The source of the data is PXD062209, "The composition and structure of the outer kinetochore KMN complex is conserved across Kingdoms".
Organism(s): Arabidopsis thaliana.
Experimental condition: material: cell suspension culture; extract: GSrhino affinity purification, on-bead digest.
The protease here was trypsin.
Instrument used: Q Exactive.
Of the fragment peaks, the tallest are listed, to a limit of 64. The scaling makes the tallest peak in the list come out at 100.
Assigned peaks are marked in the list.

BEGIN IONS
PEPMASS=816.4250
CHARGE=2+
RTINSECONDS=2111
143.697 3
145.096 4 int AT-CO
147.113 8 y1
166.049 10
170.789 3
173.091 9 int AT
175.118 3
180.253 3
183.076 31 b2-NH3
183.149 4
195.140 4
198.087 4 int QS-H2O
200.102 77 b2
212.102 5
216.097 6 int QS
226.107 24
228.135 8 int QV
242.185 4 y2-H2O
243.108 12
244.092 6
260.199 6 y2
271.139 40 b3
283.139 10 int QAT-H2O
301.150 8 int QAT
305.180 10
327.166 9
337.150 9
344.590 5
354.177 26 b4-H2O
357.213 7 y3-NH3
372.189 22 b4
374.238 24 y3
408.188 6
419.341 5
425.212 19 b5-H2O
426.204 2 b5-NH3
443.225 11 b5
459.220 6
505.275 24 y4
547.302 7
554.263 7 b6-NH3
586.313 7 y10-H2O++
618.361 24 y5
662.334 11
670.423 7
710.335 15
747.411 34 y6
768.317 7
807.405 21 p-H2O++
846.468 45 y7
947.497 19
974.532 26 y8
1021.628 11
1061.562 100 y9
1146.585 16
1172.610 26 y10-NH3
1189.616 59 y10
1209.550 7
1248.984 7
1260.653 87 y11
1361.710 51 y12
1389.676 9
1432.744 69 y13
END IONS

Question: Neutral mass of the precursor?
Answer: Computed: 1630.835 Da. Method: (m/z − 1.00728) × 2.

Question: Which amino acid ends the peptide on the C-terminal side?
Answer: Lysine (K).

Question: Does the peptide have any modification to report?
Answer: No, none to report.

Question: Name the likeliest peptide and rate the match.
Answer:
  AQATAQSQVELMNLK (prob. 99%)

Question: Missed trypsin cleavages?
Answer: No missed sites.

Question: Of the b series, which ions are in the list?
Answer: b2, b3, b4 and b5.

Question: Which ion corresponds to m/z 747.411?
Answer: The ion observed at m/z 747.411 is y6. It represents the last 6 residues (ELMNLK), charge 1+.

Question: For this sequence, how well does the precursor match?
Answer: Taking 816.4247 as the calculated m/z, the error equals +0.4 ppm.